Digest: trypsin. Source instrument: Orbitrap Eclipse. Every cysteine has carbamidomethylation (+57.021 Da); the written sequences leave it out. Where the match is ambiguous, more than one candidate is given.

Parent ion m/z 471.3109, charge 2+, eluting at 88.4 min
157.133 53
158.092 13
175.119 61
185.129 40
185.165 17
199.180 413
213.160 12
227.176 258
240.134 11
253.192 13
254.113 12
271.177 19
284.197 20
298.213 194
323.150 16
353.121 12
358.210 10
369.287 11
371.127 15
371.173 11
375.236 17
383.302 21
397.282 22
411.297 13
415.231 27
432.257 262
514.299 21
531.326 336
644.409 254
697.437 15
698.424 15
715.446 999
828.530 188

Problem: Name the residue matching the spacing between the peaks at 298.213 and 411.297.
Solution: Delta = 113.084; match: leucine or isoleucine (L/I) (residue mass 113.084).

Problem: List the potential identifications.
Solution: {"ILALVGSLR": "99%"}

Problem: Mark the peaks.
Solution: y1 = 175.119, y3 = 375.236, y4 = 432.257, y5 = 531.326, y6 = 644.409, y7 = 715.446, y8 = 828.530, b2 = 227.176, b3 = 298.213, b4 = 411.297, y1-NH3 = 158.092, y2-NH3 = 271.177, y3-NH3 = 358.210, y4-NH3 = 415.231, y5-NH3 = 514.299, y7-H2O = 697.437, y7-NH3 = 698.424, a2 = 199.180, a4 = 383.302, internal-LA-CO = 157.133, internal-LA = 185.129, internal-LV-CO = 185.165, internal-LV = 213.160, internal-ALV = 284.197, internal-LALV = 397.282

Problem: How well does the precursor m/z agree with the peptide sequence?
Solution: The theoretical value, m/z 471.3108, yields a relative error of +0.3 ppm.